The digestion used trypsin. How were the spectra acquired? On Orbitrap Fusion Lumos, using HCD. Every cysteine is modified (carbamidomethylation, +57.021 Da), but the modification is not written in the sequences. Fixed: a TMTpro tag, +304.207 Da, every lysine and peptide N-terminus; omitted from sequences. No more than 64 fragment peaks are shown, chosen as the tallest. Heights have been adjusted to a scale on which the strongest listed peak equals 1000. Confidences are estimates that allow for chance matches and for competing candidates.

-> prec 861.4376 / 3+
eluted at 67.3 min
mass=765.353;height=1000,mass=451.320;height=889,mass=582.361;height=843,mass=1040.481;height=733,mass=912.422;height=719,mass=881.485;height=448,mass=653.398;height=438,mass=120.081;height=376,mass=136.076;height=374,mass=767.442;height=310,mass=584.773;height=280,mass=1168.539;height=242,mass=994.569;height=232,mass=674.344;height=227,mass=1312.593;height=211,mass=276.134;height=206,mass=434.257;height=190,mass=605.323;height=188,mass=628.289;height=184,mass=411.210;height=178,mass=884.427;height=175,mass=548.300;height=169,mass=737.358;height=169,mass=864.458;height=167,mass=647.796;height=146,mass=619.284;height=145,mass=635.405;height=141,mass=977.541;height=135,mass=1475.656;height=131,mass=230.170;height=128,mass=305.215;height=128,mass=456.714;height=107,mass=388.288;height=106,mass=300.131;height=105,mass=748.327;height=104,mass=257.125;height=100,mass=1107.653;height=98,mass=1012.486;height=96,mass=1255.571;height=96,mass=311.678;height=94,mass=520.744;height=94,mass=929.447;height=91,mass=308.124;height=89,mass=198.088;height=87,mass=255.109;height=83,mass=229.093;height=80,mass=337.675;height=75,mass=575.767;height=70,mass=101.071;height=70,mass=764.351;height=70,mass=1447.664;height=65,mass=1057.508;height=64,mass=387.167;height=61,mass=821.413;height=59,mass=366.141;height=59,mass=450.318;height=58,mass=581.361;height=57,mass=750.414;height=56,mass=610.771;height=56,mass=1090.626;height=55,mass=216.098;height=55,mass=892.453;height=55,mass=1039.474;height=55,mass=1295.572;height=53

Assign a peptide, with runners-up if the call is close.
ENGCFQQSGYLLNNAMK
Conf.: 99%

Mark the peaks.
- 101.07: immonium Q
- 120.08: immonium F
- 136.08: immonium Y
- 198.09: QS-H2O internal
- 216.10: QS internal
- 229.09: NN internal
- 257.13: QQ internal
- 276.13: FQ internal
- 300.13: NNA internal
- 305.22: tag ion
- 308.12: SGY internal
- 434.26: b1
- 451.32: y1
- 548.30: b2
- 582.36: y2
- 605.32: b3
- 653.40: y3
- 737.36: a4
- 748.33: b4-NH3
- 750.41: y4-NH3
- 765.35: b4
- 767.44: y4
- 864.46: y5-NH3
- 881.49: y5
- 884.43: a5
- 912.42: b5
- 977.54: y6-NH3
- 994.57: y6
- 1012.49: a6
- 1040.48: b6
- 1090.63: y7-NH3
- 1107.65: y7
- 1168.54: b7
- 1255.57: b8
- 1295.57: b9-NH3
- 1312.59: b9
- 1447.66: a10
- 1475.66: b10

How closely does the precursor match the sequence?
The calculated value is m/z 861.4378, and the resulting error is -0.2 ppm.

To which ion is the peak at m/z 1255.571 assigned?
m/z: 1255.571 | Ion: b8 | Description: the first 8 residues (ENGCFQQS), charge 1+

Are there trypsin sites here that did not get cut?
No site was missed.

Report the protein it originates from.
Pregnancy zone protein (Pzp, Q61838), residues 1089 to 1105.